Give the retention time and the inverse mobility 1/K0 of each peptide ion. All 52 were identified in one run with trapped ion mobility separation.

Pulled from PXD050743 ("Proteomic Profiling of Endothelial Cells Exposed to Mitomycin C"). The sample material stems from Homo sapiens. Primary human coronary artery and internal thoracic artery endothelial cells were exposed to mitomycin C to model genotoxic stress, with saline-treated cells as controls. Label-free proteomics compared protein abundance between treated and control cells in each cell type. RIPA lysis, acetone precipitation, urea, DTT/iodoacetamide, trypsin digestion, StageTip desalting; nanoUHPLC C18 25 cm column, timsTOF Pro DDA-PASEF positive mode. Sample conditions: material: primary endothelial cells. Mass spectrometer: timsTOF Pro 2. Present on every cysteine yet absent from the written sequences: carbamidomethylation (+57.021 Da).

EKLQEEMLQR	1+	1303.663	15.2	1.546
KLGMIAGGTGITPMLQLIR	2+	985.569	56.8	1.150
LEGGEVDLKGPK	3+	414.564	14.4	0.750
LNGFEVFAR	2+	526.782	37.9	0.848
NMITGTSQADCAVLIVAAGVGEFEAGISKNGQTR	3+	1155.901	61.8	1.315
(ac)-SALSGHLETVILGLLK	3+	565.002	61.5	0.836
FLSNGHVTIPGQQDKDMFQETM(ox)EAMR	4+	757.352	38.1	0.987
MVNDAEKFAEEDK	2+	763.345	14.7	1.020
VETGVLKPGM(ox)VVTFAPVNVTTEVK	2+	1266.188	47.9	1.331
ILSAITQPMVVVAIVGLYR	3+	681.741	63.4	0.963
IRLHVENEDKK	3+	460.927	7.6	0.771
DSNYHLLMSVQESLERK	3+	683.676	41.5	0.916
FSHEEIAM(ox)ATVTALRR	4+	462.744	26.1	0.785
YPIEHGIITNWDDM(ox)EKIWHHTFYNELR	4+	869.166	47.0	1.028
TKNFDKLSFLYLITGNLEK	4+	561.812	58.9	0.860
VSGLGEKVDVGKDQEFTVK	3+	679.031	23.8	0.931
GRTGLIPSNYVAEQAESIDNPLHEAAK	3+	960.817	42.2	1.122
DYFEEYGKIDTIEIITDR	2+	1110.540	52.3	1.218
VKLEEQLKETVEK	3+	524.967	19.7	0.788
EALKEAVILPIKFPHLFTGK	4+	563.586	54.1	0.846
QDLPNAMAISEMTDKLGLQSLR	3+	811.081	56.9	0.928
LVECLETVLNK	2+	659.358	37.7	0.949
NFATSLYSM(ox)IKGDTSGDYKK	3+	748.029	38.8	0.951
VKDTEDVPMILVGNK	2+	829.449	34.2	1.081
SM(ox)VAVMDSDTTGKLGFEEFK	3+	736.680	39.0	0.892
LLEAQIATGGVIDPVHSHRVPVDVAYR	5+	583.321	40.3	0.903
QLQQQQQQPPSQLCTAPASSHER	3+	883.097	13.7	0.947
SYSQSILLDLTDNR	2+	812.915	47.6	1.079
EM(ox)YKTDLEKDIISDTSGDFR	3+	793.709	36.1	0.946
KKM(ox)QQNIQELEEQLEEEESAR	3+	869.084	32.1	0.933
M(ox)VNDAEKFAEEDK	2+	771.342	11.8	0.987
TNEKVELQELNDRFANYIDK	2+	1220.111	40.2	1.285
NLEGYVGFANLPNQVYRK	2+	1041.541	43.0	1.238
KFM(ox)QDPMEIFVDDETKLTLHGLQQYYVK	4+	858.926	58.0	1.051
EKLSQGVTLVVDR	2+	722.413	24.6	0.991
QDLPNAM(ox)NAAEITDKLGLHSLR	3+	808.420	43.2	1.014
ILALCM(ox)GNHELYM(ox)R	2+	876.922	26.0	1.139
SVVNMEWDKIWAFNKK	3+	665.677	49.3	0.897
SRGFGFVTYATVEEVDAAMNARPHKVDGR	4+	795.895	47.4	0.987
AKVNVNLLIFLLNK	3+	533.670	60.0	0.814
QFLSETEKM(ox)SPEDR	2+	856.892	13.3	1.071
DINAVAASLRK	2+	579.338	22.7	0.939
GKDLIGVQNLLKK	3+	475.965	29.7	0.783
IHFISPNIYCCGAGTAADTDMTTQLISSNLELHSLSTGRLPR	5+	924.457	55.2	1.073
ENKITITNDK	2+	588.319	9.2	0.895
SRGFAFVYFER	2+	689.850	40.5	0.982
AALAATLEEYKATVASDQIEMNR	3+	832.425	44.7	1.067
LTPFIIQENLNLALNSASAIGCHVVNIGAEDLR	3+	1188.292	63.1	1.148
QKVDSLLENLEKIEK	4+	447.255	41.6	0.755
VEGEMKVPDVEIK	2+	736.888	28.2	1.007
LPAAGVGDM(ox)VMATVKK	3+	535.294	27.4	0.811
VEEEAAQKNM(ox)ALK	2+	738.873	7.4	1.011